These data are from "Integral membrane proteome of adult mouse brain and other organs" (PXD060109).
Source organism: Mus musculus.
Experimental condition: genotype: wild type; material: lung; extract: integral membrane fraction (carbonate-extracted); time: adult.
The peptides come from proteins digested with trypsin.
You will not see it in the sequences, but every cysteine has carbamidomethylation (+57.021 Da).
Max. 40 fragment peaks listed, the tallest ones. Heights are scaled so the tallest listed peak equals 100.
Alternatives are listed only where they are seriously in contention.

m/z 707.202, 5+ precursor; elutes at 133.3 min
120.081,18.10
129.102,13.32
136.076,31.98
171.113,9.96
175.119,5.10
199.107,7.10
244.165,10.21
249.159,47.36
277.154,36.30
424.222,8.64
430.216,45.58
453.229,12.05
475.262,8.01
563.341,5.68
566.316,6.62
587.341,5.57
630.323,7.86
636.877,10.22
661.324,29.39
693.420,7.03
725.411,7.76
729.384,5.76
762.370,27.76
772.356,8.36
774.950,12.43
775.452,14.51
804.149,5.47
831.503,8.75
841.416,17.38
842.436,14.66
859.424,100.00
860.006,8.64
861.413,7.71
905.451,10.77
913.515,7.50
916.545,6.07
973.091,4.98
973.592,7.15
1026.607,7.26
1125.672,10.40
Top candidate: YIFPAHLPKPTLAVIGLIKPLGSM(+15.99)VPTGETQAR [0.90]
Theoretical neutral mass: 3530.9687 Da | Share of listed intensity explained: 76% | Bond coverage: 12 of 32 | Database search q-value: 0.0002 | Organism: Mus musculus | Precursor neutral mass: 3530.974 Da
Annotated peaks: 175.119 (y1) | 475.262 (y4) | 661.324 (y6) | 762.370 (y7) | 859.424 (y8) | 430.216 (y8^2+) | 277.154 (b2) | 424.222 (b3) | 725.411 (b13^2+) | 774.950 (b14^2+) | 860.006 (b16^2+) | 916.545 (b17^2+) | 973.091 (b18^2+) | 841.416 (y8-18) | 842.436 (y16-17^2+) | 249.159 (a2) | 171.113 (internal-AV) | 199.107 (internal-PT) | 120.081 (immonium F) | 136.076 (immonium Y) | 775.452 (b14^2+ iso1) | 973.592 (b18^2+ iso1)